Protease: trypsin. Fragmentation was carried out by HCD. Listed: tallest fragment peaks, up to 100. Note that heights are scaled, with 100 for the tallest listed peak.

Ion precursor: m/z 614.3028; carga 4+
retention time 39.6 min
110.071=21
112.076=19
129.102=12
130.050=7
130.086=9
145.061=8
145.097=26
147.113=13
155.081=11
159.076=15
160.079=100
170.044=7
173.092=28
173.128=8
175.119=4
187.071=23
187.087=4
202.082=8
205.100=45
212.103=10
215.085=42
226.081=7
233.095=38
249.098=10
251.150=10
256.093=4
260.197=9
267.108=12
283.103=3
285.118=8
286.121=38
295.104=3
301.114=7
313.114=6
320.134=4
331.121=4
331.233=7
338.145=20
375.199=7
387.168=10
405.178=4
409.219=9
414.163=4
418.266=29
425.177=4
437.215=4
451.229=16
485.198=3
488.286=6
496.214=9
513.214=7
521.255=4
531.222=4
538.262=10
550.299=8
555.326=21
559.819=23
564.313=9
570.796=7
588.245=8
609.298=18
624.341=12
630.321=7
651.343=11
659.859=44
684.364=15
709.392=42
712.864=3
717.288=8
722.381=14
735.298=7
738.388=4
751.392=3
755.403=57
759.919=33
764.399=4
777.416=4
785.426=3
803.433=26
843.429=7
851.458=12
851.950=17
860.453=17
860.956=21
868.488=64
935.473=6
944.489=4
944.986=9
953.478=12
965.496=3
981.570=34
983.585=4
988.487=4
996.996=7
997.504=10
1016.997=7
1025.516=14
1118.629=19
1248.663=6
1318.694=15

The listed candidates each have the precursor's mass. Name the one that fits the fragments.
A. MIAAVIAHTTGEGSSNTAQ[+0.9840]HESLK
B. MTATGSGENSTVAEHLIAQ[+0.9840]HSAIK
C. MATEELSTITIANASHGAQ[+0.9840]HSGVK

Option B.

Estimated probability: 99%
Peak identities:
110.071,imm. H
129.102,y1-H2O
130.086,y1-NH3
145.061,GS internal
145.097,TA-CO internal
147.113,y1
155.081,TA-H2O internal
159.076,TG internal
173.092,TA internal
187.071,GE internal
202.082,NS internal
205.100,a2
215.085,b2-H2O
233.095,b2
249.098,EH-H2O internal
251.150,HL internal
260.197,y2
267.108,EH internal
283.103,GEN-H2O internal
286.121,b3-H2O
301.114,GEN internal
320.134,AEH-H2O internal
331.233,y3
338.145,AEH internal
387.168,b4-H2O
405.178,b4
409.219,HSAI internal
418.266,y4
425.177,AQ[+0.9840]HS internal
437.215,VAEH internal
451.229,AEHL internal
531.222,b6-H2O
555.326,y5
559.819,y10++
588.245,b7-H2O
624.341,y11++
651.343,y12-NH3++
659.859,y12++
684.364,y6
709.392,y13++
717.288,b8-H2O
735.298,b8
755.403,y7
759.919,y14++
803.433,y15++
851.458,y8-NH3
860.453,y16++
860.956,y16++ isotope
868.488,y8
953.478,y18++
981.570,y9
988.487,y19-NH3++
996.996,y19++
997.504,y19++ isotope
1016.997,y20-NH3++
1025.516,y20++
1118.629,y10